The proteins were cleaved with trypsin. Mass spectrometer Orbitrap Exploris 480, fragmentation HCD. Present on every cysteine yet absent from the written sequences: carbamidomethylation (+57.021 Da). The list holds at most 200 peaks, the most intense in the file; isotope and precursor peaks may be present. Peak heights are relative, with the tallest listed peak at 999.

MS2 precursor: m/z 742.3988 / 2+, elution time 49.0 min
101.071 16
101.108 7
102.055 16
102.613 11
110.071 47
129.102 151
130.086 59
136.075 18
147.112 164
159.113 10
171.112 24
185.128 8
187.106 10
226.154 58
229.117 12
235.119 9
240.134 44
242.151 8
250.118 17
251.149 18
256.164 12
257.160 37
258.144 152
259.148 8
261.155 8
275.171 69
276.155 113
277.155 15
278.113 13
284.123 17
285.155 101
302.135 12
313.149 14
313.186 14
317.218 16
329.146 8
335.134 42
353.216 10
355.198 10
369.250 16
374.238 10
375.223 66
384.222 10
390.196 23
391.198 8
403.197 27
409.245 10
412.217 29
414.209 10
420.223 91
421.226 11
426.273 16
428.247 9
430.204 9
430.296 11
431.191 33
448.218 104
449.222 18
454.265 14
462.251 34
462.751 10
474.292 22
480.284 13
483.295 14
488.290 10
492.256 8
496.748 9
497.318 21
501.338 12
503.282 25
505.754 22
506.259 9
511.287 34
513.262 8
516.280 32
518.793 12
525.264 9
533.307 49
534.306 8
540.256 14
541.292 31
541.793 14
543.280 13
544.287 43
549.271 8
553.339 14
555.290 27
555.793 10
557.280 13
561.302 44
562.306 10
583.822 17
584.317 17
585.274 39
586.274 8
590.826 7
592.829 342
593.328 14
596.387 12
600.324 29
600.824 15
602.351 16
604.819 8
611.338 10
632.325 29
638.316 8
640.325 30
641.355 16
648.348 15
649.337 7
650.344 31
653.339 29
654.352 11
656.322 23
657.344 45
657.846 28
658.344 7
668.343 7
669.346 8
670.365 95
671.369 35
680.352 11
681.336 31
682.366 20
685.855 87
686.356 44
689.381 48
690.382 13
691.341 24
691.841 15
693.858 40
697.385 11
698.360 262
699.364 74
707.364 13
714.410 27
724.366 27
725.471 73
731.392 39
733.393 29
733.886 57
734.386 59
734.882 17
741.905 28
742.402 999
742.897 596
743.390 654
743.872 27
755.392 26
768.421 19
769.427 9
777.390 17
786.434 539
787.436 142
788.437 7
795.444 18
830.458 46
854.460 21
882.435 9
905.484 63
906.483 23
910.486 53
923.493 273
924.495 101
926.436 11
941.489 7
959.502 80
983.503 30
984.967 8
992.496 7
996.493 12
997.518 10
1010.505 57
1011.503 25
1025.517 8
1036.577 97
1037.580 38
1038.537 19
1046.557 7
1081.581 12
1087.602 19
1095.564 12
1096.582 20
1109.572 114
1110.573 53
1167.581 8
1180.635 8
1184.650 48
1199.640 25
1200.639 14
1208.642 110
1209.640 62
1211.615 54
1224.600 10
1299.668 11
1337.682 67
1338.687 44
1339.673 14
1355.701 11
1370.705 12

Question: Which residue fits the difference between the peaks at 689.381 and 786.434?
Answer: Observed difference: 97.053. Matching residue: proline (P). Residue mass: 97.053.

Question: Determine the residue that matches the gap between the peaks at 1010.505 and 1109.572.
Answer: Observed 99.067, residue mass 99.068, matched to valine (V).

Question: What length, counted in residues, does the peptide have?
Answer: Peptide length = 13 residues.

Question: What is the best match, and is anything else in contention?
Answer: IGNYLHPSQVVEK, probability 99%

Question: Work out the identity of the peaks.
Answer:
imm. Q 101.071
imm. K 101.108
imm. E 102.055
imm. H 110.071
y1-H2O 129.102
y1-NH3 130.086
imm. Y 136.075
y1 147.112
b2 171.112
VE internal 229.117
HP internal 235.119
NY-CO internal 250.118
LH internal 251.149
a3 257.160
y2-H2O 258.144
y2-H2O isotope 259.148
y2 276.155
YL internal 277.155
NY internal 278.113
b3 285.155
PSQ internal 313.149
GNY internal 335.134
y3 375.223
NYL internal 391.198
PSQV internal 412.217
a4 420.223
a4 isotope 421.226
b4-H2O 430.204
b4-NH3 431.191
b4 448.218
b4 isotope 449.222
y8^2 462.251
y8^2 isotope 462.751
y4 474.292
b9-H2O^2 496.748
b9^2 505.754
b9^2 isotope 506.259
PSQVV internal 511.287
y9^2 518.793
a5 533.307
a5 isotope 534.306
b10^2 555.290
b10^2 isotope 555.793
b5 561.302
b5 isotope 562.306
y10^2 600.324
y10^2 isotope 600.824
y5 602.351
b11^2 604.819
PSQVVE internal 640.325
y11^2 657.344
y11^2 isotope 657.846
y11^2 2nd isotope 658.344
b12^2 669.346
a6 670.365
a6 isotope 671.369
b6-H2O 680.352
b6-NH3 681.336
y12^2 685.855
y12^2 isotope 686.356
y6 689.381
y6 isotope 690.382
b6 698.360
b6 isotope 699.364
p-H2O^2 733.393
p-NH3^2 733.886
p-NH3^2 isotope 734.386
p-NH3^2 2nd isotope 734.882
p^2 742.402
p^2 isotope 742.897
y7-H2O 768.421
y7-H2O isotope 769.427
y7 786.434
y7 isotope 787.436
y7 2nd isotope 788.437
y8-H2O 905.484
y8-H2O isotope 906.483
y8 923.493
y8 isotope 924.495
b9-H2O 992.496
b9 1010.505
b9 isotope 1011.503
y9 1036.577
y9 isotope 1037.580
a10 1081.581
b10 1109.572
b10 isotope 1110.573
y10 1199.640
y10 isotope 1200.639
b11 1208.642
b11 isotope 1209.640
b12 1337.682
b12 isotope 1338.687
y12 1370.705
Likely also present: VSDPKEVVELDQK (2+), giving b2 187.106, y2 275.171, b3 302.135, y3 390.196, y4 503.282, y5 632.325, b6 656.322, y6 731.392, b7 755.392, y7 830.458, b8 854.460, y8 959.502, b9 983.503, y9 1087.602, b10 1096.582, y10 1184.650, b11 1211.615, b12 1339.673